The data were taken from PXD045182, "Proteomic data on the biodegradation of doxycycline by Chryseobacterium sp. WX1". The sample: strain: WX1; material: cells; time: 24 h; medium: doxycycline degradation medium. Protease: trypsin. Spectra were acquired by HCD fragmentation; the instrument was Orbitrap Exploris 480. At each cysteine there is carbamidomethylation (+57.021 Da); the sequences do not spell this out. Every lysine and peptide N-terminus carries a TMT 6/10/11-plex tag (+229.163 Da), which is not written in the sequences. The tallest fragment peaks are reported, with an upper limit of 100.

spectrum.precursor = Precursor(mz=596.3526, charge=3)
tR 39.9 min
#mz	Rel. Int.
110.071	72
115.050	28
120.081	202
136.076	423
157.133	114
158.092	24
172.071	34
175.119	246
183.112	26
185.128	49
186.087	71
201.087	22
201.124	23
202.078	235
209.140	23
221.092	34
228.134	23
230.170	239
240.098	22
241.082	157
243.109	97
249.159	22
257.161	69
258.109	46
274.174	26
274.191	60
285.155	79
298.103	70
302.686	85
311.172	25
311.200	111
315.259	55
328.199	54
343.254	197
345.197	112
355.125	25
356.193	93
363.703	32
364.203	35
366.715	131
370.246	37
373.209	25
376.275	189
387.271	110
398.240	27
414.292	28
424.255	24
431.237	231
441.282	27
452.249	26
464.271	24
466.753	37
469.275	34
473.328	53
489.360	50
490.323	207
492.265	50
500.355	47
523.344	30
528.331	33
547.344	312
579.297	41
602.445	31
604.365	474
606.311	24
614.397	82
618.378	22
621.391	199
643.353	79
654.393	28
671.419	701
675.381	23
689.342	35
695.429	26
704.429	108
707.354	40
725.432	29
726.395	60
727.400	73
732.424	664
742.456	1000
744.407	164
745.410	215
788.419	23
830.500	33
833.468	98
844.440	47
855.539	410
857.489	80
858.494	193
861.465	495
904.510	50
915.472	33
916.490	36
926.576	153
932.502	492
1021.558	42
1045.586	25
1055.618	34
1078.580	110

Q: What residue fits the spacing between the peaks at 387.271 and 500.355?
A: The spacing of 113.084 matches leucine or isoleucine (L/I), whose residue mass is 113.084.

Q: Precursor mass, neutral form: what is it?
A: 1786.036 Da = 3 × (m/z − 1.00728).

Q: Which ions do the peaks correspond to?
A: 175.119 = y1+, 387.271 = y3+, 500.355 = y4+, 614.397 = y5+, 671.419 = y6+, 742.456 = y7+, 855.539 = y8+, 926.576 = y9+, 1055.618 = y10+, 343.254 = b1+, 490.323 = b2+, 547.344 = b3+, 604.365 = b4+, 732.424 = b5+, 861.465 = b6+, 932.502 = b7+, 1045.586 = b8+, 158.092 = y1-NH3+, 257.161 = y2-NH3+, 370.246 = y3-NH3+, 654.393 = y6-NH3+, 725.432 = y7-NH3+, 844.440 = b6-NH3+, 915.472 = b7-NH3+, 315.259 = a1+, 704.429 = a5+, 833.468 = a6+, 904.510 = a7+, 115.050 = int. GG, 157.133 = int. AI-CO, 172.071 = int. GN, 185.128 = int. AI, 186.087 = int. GQ, 201.087 = int. EA, 228.134 = int. NI, 240.098 = int. QE-H2O, 243.109 = int. GGQ, 258.109 = int. QE, 285.155 = int. GNI, 356.193 = int. IAGN, 398.240 = int. GNII, 120.081 = F immonium, 230.170 = intact tag

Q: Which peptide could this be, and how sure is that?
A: IFGGQEAIAGNIIVR (confidence 0.99)

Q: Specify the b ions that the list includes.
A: b1, b2, b3, b4, b5, b6, b7 and b8.

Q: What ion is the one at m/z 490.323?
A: It is b2+ at m/z 490.323: the first 2 residues (IF), charge 1+.

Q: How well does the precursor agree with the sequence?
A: The m/z calculates to 596.3507, so the error is +3.1 ppm.